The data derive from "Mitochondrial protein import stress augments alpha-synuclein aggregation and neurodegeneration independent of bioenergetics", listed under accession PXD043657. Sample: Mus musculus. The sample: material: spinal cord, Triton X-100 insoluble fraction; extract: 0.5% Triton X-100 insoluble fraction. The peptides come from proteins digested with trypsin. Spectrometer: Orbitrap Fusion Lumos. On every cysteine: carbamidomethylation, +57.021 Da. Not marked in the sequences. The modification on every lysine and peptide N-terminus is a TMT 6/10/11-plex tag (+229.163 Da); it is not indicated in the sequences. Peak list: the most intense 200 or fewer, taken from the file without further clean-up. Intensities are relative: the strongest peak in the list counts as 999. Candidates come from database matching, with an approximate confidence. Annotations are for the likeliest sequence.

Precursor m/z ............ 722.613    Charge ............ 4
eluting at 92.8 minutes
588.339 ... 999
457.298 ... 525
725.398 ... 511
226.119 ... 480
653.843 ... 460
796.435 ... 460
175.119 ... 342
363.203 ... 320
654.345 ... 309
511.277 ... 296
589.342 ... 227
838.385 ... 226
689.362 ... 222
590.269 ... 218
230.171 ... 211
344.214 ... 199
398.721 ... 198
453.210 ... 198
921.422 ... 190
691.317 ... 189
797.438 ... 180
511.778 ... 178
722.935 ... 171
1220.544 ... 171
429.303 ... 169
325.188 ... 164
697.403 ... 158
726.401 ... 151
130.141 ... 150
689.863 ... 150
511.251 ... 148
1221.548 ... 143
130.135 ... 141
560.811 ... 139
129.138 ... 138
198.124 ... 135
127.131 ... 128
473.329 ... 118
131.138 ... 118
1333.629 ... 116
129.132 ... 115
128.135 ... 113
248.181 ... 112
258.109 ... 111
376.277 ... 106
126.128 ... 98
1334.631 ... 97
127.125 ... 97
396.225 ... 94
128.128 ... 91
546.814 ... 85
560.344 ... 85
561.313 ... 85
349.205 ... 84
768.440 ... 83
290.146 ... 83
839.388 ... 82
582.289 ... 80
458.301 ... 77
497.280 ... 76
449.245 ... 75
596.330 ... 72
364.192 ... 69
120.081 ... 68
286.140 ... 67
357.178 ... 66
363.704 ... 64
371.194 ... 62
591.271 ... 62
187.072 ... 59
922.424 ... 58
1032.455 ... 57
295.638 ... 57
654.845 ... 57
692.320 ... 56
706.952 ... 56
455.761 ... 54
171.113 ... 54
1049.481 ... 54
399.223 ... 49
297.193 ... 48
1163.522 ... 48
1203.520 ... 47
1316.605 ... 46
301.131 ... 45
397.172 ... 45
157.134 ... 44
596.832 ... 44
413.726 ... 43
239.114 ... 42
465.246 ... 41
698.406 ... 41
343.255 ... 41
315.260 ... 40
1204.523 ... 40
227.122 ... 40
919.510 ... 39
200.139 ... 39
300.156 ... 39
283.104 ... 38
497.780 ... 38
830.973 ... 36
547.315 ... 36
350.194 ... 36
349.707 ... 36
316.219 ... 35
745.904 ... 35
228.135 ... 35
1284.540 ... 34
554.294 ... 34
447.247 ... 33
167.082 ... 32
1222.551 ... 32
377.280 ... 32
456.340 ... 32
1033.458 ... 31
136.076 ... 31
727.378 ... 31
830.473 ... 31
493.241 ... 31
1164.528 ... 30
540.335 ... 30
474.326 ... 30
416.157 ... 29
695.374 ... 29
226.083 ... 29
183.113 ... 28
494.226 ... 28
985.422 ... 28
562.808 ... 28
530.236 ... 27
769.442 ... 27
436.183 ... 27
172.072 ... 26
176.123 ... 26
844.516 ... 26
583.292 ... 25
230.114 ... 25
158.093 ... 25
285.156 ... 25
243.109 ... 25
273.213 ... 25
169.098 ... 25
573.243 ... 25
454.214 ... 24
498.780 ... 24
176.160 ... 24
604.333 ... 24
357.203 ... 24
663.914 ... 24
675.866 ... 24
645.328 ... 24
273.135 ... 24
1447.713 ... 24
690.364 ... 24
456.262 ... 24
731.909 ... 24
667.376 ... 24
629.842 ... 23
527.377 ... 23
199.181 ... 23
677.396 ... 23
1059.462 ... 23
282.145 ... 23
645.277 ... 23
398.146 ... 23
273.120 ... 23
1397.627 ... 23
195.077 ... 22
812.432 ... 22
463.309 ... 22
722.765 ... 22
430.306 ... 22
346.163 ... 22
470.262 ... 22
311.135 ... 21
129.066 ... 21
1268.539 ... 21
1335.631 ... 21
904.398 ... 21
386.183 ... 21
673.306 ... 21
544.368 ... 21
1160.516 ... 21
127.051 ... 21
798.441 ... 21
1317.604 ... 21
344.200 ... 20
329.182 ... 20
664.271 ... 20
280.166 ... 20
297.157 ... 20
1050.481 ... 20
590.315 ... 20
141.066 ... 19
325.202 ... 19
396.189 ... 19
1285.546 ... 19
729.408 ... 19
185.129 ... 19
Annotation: 175.12 y_1 +R | 290.15 y_2 +D | 453.21 y_3 +Y | 590.27 y_4 +H | 295.64 y_4^2+ | 691.32 y_5 +T | 346.16 y_5^2+ | 838.39 y_6 +F | 985.42 y_7 +M[Oxidation] | 1284.54 y_10 +GNQ | 1397.63 y_11 +L | 344.21 b_1 +N | 457.30 b_2 +L | 588.34 b_3 +M | 725.40 b_4 +H | 363.20 b_4^2+ | 796.44 b_5 +A | 398.72 b_5^2+ | 447.25 b_6^2+ +P | 511.28 b_7^2+ +Q | 560.81 b_8^2+ +V | 596.33 b_9^2+ +A | 653.84 b_10^2+ +D | 689.36 b_11^2+ +A | 745.90 b_12^2+ +I | 158.09 y_1-NH3 | 273.12 y_2-NH3 | 436.18 y_3-NH3 | 573.24 y_4-NH3 | 673.31 y_5-H2O | 921.42 y_7-CH4SO | 1049.48 y_8-CH4SO | 1163.52 y_9-CH4SO | 1220.54 y_10-CH4SO | 1333.63 y_11-CH4SO | 645.33 b_10-NH3^2+ | 316.22 a_1 | 429.30 a_2 | 560.34 a_3 | 697.40 a_4 | 768.44 a_5 | 157.13 int(AI-CO) | 169.10 int(AP) | 171.11 int(VA) | 172.07 int(GN) | 185.13 int(AI) | 187.07 int(AD) | 198.12 int(PQ-CO) | 200.14 int(QV-CO) | 226.12 int(PQ) | 228.14 int(QV) | 239.11 int(TH) | 243.11 int(NQ) | 258.11 int(ADA) | 273.14 int(HY-CO) | 285.16 int(LGN) | 286.14 int(VAD) | 297.16 int(APQ) | 300.16 int(DAI) | 301.13 int(HY) | 325.19 int(PQV) | 357.18 int(VADA) | 371.19 int(ADAI) | 386.18 int(FTH) | 396.23 int(APQV) | 416.16 int(HYD) | 511.25 int(PQVAD) | 582.29 int(PQVADA) | 120.08 F immonium | 136.08 Y immonium | 230.17 tag ion | 126.13 reporter ion | 127.13 reporter ion | 127.13 reporter ion | 128.13 reporter ion | 128.14 reporter ion | 129.13 reporter ion | 129.14 reporter ion | 130.14 reporter ion | 130.14 reporter ion | 131.14 reporter ion | 176.12 y_1 iso1 | 227.12 int(PQ) iso1 | 363.70 b_4^2+ iso1 | 399.22 b_5^2+ iso1 | 430.31 a_2 iso1 | 454.21 y_3 iso1 | 458.30 b_2 iso1 | 511.78 b_7^2+ iso1 | 561.31 b_8^2+ iso1 | 583.29 int(PQVADA) iso1 | 589.34 b_3 iso1 | 591.27 y_4 iso1 | 596.83 b_9^2+ iso1 | 654.35 b_10^2+ iso1 | 654.85 b_10^2+ iso2 | 689.86 b_11^2+ iso1 | 690.36 b_11^2+ iso2 | 692.32 y_5 iso1 | 698.41 a_4 iso1 | 726.40 b_4 iso1 | 769.44 a_5 iso1 | 797.44 b_5 iso1 | 798.44 b_5 iso2 | 839.39 y_6 iso1 | 922.42 y_7-CH4SO iso1 | 1050.48 y_8-CH4SO iso1 | 1164.53 y_9-CH4SO iso1 | 1221.55 y_10-CH4SO iso1 | 1222.55 y_10-CH4SO iso2 | 1285.55 y_10 iso1 | 1334.63 y_11-CH4SO iso1 | 1335.63 y_11-CH4SO iso2
Peptide matches:
- NLMHAPQVADAILGNQM[Oxidation]FTHYDR | high, 99%
Modified residues: oxidation on M17
Chemical formula: C123[13C]4H196N35[15N]O37S2
Intensity explained: 81%
Bonds covered: 20 of 22
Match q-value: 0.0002
Cleavage: one end was not made by the enzyme
Stretches of unproven order: G14-Q16